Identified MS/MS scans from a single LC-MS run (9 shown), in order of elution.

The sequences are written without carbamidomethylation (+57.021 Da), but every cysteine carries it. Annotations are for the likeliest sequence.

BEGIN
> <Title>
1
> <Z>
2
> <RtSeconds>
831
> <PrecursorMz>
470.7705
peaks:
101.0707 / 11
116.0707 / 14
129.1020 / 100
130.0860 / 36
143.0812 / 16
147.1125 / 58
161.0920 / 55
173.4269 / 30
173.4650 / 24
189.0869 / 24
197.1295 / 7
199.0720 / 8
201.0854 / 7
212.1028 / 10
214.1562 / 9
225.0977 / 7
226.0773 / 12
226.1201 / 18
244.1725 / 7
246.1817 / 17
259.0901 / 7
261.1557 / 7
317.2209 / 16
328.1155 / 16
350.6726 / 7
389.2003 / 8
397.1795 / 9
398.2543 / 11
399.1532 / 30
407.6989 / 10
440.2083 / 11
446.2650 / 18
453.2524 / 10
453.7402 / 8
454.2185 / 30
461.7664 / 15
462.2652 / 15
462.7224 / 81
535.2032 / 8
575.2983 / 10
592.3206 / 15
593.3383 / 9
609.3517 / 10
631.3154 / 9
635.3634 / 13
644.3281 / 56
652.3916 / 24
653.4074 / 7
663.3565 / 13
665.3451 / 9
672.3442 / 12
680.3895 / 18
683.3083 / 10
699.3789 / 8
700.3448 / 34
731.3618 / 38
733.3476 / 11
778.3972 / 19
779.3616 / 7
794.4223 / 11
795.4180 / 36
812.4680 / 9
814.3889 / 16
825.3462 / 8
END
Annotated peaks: 129.1020 y1-H2O, 147.1125 y1, 130.0860 y1-NH3, 652.3916 a6, 680.3895 b6, 462.2652 prec-NH3^2, 592.3206 b5-NH3, 461.7664 prec-H2O^2, 663.3565 b6-NH3, 101.0707 a1, 398.2543 b3, 794.4223 b7, 609.3517 b5, 214.1562 a2, 397.1795 int. PNAN, 812.4680 y7, 699.3789 y6, 389.2003 b7-NH3^2, 261.1557 y2
Sequence: QIRPNANK
Assignment confidence: high
Formula: C39H69N15O12
Explained intensity: 32%
Order not fixed by the main ion series: P4-N5

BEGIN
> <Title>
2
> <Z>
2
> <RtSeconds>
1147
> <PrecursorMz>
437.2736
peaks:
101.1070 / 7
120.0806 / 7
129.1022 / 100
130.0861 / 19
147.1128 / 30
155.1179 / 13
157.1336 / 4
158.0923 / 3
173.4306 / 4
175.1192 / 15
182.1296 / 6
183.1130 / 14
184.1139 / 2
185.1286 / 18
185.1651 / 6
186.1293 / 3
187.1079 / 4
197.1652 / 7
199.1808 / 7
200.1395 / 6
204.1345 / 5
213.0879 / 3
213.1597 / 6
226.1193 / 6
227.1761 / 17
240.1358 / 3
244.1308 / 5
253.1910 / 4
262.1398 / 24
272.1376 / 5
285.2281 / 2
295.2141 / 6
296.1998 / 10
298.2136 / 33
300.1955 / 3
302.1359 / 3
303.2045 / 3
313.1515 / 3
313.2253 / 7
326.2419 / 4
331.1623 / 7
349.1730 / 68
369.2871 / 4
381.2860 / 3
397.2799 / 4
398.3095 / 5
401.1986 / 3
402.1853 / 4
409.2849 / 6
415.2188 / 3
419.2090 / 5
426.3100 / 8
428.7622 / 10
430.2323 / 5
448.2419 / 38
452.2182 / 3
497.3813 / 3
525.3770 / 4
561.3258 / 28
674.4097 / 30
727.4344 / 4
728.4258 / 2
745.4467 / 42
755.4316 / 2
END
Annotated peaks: 129.1022 y1-H2O, 349.1730 y3, 745.4467 y7, 448.2419 y4, 298.2136 int. ALL, 674.4097 y6, 147.1128 y1, 561.3258 y5, 262.1398 y2, 130.0861 y1-NH3, 185.1286 int. AL, 227.1761 int. LL, 183.1130 b2-NH3, 428.7622 prec-NH3^2, 296.1998 b3-NH3, 426.3100 b4, 331.1623 y3-H2O, 101.1070 a1, 313.2253 b3, 199.1808 int. LL-CO, 200.1395 b2, 295.2141 b3-H2O, 182.1296 b2-H2O, 409.2849 b4-NH3, 185.1651 int. LV-CO, 213.1597 int. LV, 430.2323 y4-H2O, 244.1308 y2-H2O, 525.3770 b5, 397.2799 int. ALLV, 326.2419 int. LLV, 727.4344 b7, 157.1336 int. AL-CO, 187.1079 int. VS, 415.2188 int. LVSD, 302.1359 int. VSD, 497.3813 a5, 728.4258 y7-NH3, 184.1139 b2-NH3 M+1, 285.2281 a3
Sequence: KALLVSDK
Assignment confidence: high
Formula: C39H72N10O12
Explained intensity: 84%
Order not fixed by the main ion series: none

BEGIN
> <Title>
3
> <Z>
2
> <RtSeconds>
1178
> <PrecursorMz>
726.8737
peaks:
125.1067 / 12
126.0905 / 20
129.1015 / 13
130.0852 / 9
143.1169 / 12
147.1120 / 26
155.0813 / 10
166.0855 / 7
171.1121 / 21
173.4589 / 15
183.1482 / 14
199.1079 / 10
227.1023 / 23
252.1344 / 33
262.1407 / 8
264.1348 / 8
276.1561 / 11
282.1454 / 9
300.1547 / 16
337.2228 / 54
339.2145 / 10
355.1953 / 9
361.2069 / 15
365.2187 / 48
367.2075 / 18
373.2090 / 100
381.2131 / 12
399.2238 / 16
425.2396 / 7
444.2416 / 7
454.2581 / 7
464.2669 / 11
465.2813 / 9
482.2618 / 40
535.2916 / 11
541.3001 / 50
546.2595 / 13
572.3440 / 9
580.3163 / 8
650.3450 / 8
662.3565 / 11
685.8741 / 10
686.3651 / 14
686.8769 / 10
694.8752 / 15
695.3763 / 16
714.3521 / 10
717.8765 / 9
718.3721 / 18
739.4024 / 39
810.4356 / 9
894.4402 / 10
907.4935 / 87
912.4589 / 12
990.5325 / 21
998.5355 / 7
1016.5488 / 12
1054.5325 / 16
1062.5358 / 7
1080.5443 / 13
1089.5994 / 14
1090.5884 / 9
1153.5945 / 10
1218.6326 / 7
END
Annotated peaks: 373.2090 y3, 907.4935 y9, 541.3001 y5, 482.2618 b4-CH4SO, 739.4024 y7, 147.1120 y1, 227.1023 int. PE, 171.1121 b1, 990.5325 y10-CH4SO, 718.3721 prec-NH3^2, 399.2238 b3, 695.3763 prec-CH4SO^2 M+1, 1054.5325 y10, 300.1547 b2, 694.8752 prec-CH4SO^2, 1089.5994 y11-CH4SO, 129.1015 y1-H2O, 546.2595 b4, 1080.5443 b10, 912.4589 b8, 1016.5488 b10-CH4SO, 143.1169 a1, 381.2131 b3-H2O, 276.1561 y2, 535.2916 int. PAPTPA, 1153.5945 y11, 199.1079 int. PT, 714.3521 b6, 894.4402 b8-H2O, 717.8765 prec-H2O^2, 810.4356 y8, 282.1454 b2-H2O, 355.1953 y3-H2O, 130.0852 y1-NH3, 1218.6326 y12-CH4SO, 444.2416 y4, 1062.5358 b10-H2O
Sequence: [+42.0106]-KEVM[+15.9949]PAPTPAPEK
Assignment confidence: high
Formula: C64H105N15O21S
Explained intensity: 65%
Order not fixed by the main ion series: P7-T8

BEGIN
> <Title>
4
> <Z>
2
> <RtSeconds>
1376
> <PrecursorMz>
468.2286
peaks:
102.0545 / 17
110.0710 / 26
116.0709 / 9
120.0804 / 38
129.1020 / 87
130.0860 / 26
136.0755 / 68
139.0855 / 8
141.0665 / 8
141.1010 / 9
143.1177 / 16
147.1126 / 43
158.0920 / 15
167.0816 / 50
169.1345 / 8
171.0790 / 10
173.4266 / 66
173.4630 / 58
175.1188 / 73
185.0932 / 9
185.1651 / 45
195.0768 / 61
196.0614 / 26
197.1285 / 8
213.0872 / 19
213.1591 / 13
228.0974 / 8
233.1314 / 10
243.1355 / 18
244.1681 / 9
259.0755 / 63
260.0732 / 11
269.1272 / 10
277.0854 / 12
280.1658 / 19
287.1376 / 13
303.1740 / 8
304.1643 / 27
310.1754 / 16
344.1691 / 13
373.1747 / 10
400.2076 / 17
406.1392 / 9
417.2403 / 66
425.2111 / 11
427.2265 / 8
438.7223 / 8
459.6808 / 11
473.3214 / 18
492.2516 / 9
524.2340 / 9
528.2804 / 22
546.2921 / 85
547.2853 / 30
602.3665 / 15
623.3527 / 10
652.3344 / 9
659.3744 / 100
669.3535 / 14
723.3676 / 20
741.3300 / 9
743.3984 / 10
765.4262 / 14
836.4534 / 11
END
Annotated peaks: 659.3744 y5, 546.2921 y4, 175.1188 y1, 417.2403 y3, 259.0755 b2-H2O, 304.1643 y2, 528.2804 y4-H2O, 213.0872 b2-CH4SO, 102.0545 a1, 158.0920 y1-NH3, 287.1376 y2-NH3, 277.0854 b2
Sequence: EM[+15.9949]IELER
Assignment confidence: high
Formula: C38H66N10O15S
Explained intensity: 32%
Order not fixed by the main ion series: E1-M2

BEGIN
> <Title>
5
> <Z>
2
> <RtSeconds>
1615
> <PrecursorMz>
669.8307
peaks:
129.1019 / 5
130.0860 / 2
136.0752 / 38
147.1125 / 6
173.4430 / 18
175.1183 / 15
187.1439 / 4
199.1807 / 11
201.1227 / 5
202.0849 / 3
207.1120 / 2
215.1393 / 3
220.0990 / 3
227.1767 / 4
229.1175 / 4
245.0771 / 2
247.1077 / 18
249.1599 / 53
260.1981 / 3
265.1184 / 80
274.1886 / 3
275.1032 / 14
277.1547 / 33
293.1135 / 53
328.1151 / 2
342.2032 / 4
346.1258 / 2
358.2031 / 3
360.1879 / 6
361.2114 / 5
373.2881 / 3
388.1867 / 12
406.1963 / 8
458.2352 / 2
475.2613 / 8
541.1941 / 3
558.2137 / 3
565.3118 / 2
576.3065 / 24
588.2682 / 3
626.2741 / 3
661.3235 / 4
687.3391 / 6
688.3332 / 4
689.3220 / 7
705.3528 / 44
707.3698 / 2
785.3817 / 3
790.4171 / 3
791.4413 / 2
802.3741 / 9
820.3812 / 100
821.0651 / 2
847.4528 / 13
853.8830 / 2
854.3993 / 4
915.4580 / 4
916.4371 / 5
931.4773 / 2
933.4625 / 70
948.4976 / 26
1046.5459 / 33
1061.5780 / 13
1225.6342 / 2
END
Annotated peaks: 820.3812 y7, 265.1184 a2, 933.4625 y8, 249.1599 int. YL-CO, 293.1135 b2, 705.3528 y6, 136.0752 immonium Y, 1046.5459 y9, 277.1547 int. YL, 576.3065 y5, 175.1183 y1, 275.1032 b2-H2O, 388.1867 b3-H2O, 199.1807 int. LL-CO, 802.3741 y7-H2O, 475.2613 y4, 406.1963 b3, 687.3391 y6-H2O, 201.1227 int. LD-CO, 916.4371 y8-NH3, 229.1175 int. LD, 661.3235 prec-NH3^2, 227.1767 int. LL, 915.4580 y8-H2O, 688.3332 y6-NH3, 342.2032 int. LLD, 274.1886 y2, 458.2352 y4-NH3, 245.0771 int. DE, 346.1258 int. DET, 328.1151 int. DET-H2O
Sequence: EYLLDETNSVR
Assignment confidence: high
Formula: C57H91N15O22
Explained intensity: 79%
Order not fixed by the main ion series: E1-Y2, N8-S9

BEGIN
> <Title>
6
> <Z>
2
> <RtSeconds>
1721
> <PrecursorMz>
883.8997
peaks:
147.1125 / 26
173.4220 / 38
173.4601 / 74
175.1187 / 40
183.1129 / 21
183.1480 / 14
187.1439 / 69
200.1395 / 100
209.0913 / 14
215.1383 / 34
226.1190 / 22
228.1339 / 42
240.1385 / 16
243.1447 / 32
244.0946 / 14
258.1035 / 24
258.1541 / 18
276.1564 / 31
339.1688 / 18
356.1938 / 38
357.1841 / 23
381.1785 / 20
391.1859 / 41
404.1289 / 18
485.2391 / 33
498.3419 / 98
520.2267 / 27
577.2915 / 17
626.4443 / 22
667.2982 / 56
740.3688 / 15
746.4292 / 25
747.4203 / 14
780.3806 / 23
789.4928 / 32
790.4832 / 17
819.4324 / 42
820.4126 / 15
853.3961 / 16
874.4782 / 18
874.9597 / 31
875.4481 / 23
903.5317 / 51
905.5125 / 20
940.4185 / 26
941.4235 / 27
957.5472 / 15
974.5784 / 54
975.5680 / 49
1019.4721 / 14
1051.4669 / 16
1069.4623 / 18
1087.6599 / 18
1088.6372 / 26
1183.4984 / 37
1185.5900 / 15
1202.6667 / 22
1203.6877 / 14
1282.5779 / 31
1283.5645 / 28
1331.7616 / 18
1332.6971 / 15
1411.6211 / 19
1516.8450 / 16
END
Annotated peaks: 200.1395 a2, 667.2982 y5, 228.1339 b2, 391.1859 y3, 356.1938 b3, 1183.4984 y9, 485.2391 b4, 276.1564 y2, 1282.5779 y10, 520.2267 y4, 941.4235 y7 M+1, 147.1125 y1, 940.4185 y7, 780.3806 y6, 1411.6211 y11, 339.1688 b3-NH3, 1069.4623 y8, 404.1289 int. NEC, 1051.4669 y8-H2O
Sequence: NLQEVNECIFEDEK
Assignment confidence: high
Formula: C74H115N19O29S
Explained intensity: 34%
Order not fixed by the main ion series: N1-L2

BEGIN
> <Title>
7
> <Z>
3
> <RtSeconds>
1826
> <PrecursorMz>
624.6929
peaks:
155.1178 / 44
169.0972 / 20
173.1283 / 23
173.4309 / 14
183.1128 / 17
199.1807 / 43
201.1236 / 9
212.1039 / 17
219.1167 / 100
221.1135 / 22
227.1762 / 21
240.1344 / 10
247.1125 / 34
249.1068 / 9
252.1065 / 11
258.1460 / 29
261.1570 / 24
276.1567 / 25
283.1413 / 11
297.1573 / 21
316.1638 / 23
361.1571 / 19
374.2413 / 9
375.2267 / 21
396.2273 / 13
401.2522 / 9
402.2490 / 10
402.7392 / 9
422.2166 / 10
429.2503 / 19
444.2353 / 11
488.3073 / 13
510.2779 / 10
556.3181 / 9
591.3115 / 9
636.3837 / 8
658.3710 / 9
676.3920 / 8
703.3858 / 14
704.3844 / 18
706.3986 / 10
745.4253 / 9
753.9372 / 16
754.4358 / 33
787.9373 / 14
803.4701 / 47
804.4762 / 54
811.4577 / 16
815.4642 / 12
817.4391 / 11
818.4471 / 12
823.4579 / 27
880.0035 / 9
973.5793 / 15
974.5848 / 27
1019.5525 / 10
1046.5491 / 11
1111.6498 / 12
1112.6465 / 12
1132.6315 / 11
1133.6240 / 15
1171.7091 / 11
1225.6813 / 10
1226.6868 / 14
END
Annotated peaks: 199.1807 a2, 823.4579 y15^2, 261.1570 y2, 227.1762 b2, 787.9373 y14^2, 1171.7091 y10, 374.2413 y3, 880.0035 y16^2
Sequence: ILASCGVLDKVKDVLNK
Assignment confidence: fairly high
Formula: C82H146N22O25S
Explained intensity: 13%
Order not fixed by the main ion series: S4-V7, L8-V14, N16-K17

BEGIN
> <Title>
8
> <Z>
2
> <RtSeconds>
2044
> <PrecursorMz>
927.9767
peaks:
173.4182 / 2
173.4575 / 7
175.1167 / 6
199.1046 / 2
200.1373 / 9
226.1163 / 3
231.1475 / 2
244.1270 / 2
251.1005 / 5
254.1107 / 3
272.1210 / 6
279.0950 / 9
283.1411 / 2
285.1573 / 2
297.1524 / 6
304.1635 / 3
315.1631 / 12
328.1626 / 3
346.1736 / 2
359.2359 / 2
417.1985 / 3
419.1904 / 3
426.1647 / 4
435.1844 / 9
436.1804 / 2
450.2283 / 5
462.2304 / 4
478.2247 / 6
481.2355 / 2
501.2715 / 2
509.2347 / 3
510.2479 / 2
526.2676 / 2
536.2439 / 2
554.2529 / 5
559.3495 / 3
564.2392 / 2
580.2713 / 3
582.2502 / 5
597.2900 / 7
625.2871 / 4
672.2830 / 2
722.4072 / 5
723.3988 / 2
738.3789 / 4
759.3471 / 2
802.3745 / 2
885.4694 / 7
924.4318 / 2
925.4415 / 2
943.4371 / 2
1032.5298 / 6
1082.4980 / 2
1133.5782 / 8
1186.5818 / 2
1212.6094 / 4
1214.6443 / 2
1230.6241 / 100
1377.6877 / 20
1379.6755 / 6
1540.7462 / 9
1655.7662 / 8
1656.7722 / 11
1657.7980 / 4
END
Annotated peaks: 1230.6241 y10, 1377.6877 y11, 315.1631 b3, 1656.7722 y13 M+1, 200.1373 b2, 1540.7462 y12, 1655.7662 y13, 1133.5782 y9, 885.4694 y7, 1032.5298 y8, 175.1167 y1, 297.1524 b3-H2O, 478.2247 b4, 450.2283 a4, 722.4072 y6, 1212.6094 y10-H2O, 625.2871 b5, 559.3495 y5, 359.2359 y3
Sequence: AKDYFPTFYYSLALR
Assignment confidence: high
Formula: C91H127N19O23
Explained intensity: 61%
Order not fixed by the main ion series: A1-K2, S11-L12, A13-L14

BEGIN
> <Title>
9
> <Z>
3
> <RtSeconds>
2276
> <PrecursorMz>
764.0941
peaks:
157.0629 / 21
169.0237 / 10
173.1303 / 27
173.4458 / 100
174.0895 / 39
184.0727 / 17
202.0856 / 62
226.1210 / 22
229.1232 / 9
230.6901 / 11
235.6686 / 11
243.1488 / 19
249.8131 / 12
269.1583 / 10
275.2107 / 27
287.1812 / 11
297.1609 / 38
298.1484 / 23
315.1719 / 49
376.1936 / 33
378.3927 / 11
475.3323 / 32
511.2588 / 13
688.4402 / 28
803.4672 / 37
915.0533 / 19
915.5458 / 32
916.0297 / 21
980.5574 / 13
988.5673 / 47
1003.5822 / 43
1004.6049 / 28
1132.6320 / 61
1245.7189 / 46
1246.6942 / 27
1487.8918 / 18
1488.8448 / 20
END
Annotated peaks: 202.0856 b2, 1132.6320 y10, 315.1719 b3, 988.5673 y17^2, 1245.7189 y11, 1003.5822 y9, 174.0895 a2, 297.1609 b3-H2O, 803.4672 y7, 376.1936 int. LFD, 475.3323 y4, 688.4402 y6, 275.2107 y2, 298.1484 b3-NH3, 243.1488 int. NK, 184.0727 b2-H2O
Sequence: NSLFDLINKIESIDNVSIKK
Assignment confidence: fairly high
Formula: C102H172N26O33
Explained intensity: 57%
Order not fixed by the main ion series: N1-S2, F4-K9, S12-I13, N15-V16, S17-I18

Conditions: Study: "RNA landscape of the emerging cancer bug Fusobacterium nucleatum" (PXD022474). Sample: Fusobacterium nucleatum subsp. nucleatum ATCC 23726. Sample details: strain: ATCC 23726. Digestion was done with trypsin. Mass spectrometer: Orbitrap Fusion. Fragmentation method: HCD.